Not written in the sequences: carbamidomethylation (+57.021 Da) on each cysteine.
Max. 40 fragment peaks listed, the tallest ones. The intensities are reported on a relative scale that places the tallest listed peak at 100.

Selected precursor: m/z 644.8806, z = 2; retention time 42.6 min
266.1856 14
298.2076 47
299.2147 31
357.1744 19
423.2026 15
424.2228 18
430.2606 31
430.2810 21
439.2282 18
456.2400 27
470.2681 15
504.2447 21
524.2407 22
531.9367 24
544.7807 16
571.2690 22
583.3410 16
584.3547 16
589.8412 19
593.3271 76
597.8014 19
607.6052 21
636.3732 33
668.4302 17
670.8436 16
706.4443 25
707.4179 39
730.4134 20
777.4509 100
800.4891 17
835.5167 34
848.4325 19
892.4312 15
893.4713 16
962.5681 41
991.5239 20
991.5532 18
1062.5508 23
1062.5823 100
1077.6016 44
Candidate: LIAVDALYSPVK (99%)
Modifications: none
Monoisotopic mass: 1287.7438 Da
Error: +2.2 ppm
Share of listed intensity explained: 39%
Source protein: DNA-directed RNA polymerase subunit alpha (rpoA, B8H4F8)
Position in protein: 169-180
Organism: Caulobacter vibrioides
Neutral mass: 1287.747 Da
Termini: one end was not made by the enzyme
Explained peaks:
- 430.2606: y4
- 593.3271: y5
- 777.4509: y7
- 991.5532: y9
- 1062.5823: y10
- 298.2076: b3
- 583.3410: b6
- 636.3732: precursor-NH3^2
- 357.1744: AVDA internal

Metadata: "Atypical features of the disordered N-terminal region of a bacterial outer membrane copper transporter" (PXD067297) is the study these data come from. The sample originates from Caulobacter vibrioides NA1000. The sample: strain: NA1000; medium: PYE. Proteolytic enzyme: trypsin. What were the spectra measured on? timsTOF Pro.